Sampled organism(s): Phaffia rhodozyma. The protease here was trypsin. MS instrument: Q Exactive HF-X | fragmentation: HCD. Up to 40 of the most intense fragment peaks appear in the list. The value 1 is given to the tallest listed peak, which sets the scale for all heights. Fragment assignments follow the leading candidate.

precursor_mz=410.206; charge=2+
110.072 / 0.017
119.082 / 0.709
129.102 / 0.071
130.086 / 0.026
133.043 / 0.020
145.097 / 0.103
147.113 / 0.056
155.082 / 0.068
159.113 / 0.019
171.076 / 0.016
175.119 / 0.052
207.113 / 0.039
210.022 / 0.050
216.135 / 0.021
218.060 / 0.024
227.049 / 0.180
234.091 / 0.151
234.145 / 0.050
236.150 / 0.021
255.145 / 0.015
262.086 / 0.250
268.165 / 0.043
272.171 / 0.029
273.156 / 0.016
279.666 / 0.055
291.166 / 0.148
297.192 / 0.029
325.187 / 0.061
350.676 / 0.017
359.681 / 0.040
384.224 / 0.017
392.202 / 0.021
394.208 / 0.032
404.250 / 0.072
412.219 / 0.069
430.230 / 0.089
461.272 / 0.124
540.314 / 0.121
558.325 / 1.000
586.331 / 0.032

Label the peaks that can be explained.
* 147.113 = y1
* 234.145 = y2
* 291.166 = y3
* 404.250 = y4
* 461.272 = y5
* 558.325 = y6
* 279.666 = y6++
* 359.681 = y7++
* 262.086 = b2
* 129.102 = y1-H2O
* 130.086 = y1-NH3
* 216.135 = y2-H2O
* 273.156 = y3-H2O
* 540.314 = y6-H2O
* 350.676 = y7-H2O++
* 234.091 = a2
* 155.082 = internal PG
* 268.165 = internal PGL
* 325.187 = internal PGLG
* 412.219 = internal PGLGS
* 133.043 = imm(C(cam))

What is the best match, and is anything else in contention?
1. TC[Carbamidomethyl]PGLGSK - 99%

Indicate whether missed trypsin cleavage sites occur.
It has none.

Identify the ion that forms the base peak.
Peak at m/z 558.325, assigned y6: the last 6 residues (PGLGSK), charge 1+.